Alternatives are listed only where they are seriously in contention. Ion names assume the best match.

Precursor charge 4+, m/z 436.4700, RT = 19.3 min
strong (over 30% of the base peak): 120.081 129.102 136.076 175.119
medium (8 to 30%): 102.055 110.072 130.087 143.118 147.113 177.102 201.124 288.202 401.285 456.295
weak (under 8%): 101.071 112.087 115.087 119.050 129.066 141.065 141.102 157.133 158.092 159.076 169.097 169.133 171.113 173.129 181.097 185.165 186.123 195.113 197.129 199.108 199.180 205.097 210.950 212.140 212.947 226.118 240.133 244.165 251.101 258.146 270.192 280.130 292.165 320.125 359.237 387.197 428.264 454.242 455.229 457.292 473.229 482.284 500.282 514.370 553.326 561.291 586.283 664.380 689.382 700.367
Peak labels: E immonium = 102.055 | F immonium = 120.081 | y1-H2O = 129.102 | y1-NH3 = 130.087 | Y immonium = 136.076 | y1 = 147.113 | a2 = 159.076 | y2-H2O = 258.146 | GFD internal = 320.125 | b5-H2O = 455.229 | b5 = 473.229 | y5 = 561.291 | y10++ = 586.283 | y6 = 689.382
First choice: ADKSAVGFDYKGEVEK, 90%
Molecular formula: C77H119N19O27; Calculated mass: 1741.8523 Da; Mass error: -0.8 ppm; Matched intensity: 46%; Protein match: Hematopoietic lineage cell-specific protein (HCLS1, P14317); Measured neutral mass: 1741.851 Da; Order not fixed by the main ion series: A1-A5, G7-Y10, G12-E15

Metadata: Biological source: Homo sapiens. Sample conditions: material: peripheral blood mononuclear cells; treatment: inflammatory stimulation; extract: nuclear proteins; method: Q Exactive LC-MS/MS. Proteolysis: trypsin. Fragmentation type: HCD.